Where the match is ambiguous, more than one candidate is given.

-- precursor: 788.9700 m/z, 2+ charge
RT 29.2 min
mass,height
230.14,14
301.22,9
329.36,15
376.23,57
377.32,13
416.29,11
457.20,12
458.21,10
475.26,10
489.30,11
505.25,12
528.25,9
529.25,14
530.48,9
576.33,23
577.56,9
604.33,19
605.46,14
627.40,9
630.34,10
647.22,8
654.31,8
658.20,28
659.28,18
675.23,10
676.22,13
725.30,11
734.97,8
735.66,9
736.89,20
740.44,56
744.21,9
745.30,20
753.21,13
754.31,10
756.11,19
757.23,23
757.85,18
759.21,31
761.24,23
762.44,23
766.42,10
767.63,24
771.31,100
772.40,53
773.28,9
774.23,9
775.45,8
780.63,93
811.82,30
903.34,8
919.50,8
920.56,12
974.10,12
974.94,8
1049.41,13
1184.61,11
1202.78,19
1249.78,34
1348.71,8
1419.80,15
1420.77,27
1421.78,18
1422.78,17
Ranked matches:
* [+229.1629]-VSLEQGSATVK[+229.1629]: 99%
Formula: C63[13C]8H123N15[15N]2O22; Theoretical neutral mass: 1575.9238 Da; Matched intensity: 19%; Bonds covered: 8 of 10; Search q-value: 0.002; Protein: Copper-transporting ATPase 2 (ATP7B, P35670); Species: Homo sapiens; Measured neutral mass: 1575.925 Da; Residues the ladder does not order: Q5-S7
What each peak is: 301.22 = a1 | 329.36 = b1 | 376.23 = y1 | 377.32 = y1 13C | 416.29 = b2 | 457.20 = y2-H2O | 475.26 = y2 | 529.25 = b3 | 576.33 = y3 | 630.34 = a4 or y4-NH3 | 647.22 = y4 | 658.20 = b4 | 919.50 = y7 | 1184.61 = b10-NH3

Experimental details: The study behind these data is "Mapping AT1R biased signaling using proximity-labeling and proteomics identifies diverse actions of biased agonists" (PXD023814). Organism(s): Homo sapiens. Conditions of this sample: material: cells (streptavidin-enriched proximity-labeled proteins); genotype: doxycycline-inducible AT1R-APEX overexpression; extract: biotin-streptavidin enrichment; method: TMT multiplexed labeling, Orbitrap. The digestion used trypsin. Fragmentation technique: CID. Fragment tolerance: 0.5 m/z.